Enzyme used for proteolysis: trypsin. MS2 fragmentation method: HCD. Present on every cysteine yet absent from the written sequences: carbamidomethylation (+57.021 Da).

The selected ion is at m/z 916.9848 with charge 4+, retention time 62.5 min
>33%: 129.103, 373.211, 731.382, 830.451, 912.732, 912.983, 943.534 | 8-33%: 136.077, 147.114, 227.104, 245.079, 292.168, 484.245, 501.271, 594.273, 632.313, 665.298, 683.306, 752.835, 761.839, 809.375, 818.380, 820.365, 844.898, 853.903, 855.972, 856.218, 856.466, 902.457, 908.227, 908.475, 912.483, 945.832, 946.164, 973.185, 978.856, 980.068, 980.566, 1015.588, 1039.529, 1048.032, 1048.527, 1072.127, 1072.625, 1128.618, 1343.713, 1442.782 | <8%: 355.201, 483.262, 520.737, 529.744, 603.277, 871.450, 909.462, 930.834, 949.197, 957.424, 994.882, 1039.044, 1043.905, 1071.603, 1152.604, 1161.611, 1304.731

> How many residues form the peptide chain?
31 residues long.

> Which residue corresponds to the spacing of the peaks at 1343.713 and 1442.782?
Between the peaks lies a gap of 99.069, matching valine (V), for which the residue mass is 99.068.

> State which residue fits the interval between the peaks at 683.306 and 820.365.
Taking the difference yields 137.059, in agreement with histidine (H), residue mass 137.059.

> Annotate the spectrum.
y1 (147.11) | y3 (373.21) | y4 (501.27) | y5 (632.31) | y6 (731.38) | y7 (830.45) | y8 (943.53) | y9 (1071.60) | y10 (1128.62) | y12 (1343.71) | y13 (1442.78) | y17 2+ (980.07) | y18 2+ (1015.59) | y19 2+ (1072.13) | y25 3+ (949.20) | y26 3+ (994.88) | y27 3+ (1043.91) | y29 4+ (855.97) | b2 (245.08) | b5 (683.31) | b6 (820.37) | b7 (957.42) | b8 2+ (529.74) | b9 2+ (603.28) | b12 2+ (761.84) | b13 2+ (818.38) | b14 2+ (853.90) | b17 2+ (1048.03) | b19 2+ (1161.61) | b24 3+ (945.83) | b25 3+ (978.86) | y1-H2O (129.10) | y3-H2O (355.20) | y4-H2O (483.26) | y4-NH3 (484.25) | b5-H2O (665.30) | b8-H2O 2+ (520.74) | b9-H2O 2+ (594.27) | b12-H2O 2+ (752.84) | b13-H2O 2+ (809.38) | b14-H2O 2+ (844.90) | b19-H2O 2+ (1152.60) | prec-H2O 4+ (912.48) | prec-NH3 4+ (912.73) | int PE (227.10) | int YK (292.17) | immonium Y (136.08) | y29 4+ iso1 (856.22) | y29 4+ iso2 (856.47) | prec-NH3 4+ iso1 (912.98) | b24 3+ iso1 (946.16) | y17 2+ iso1 (980.57) | b17 2+ iso1 (1048.53) | y19 2+ iso1 (1072.63)

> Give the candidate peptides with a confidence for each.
{"EDYKFHHTFSTEIAKFLKVSQGQLVVMQPEK": "confident"}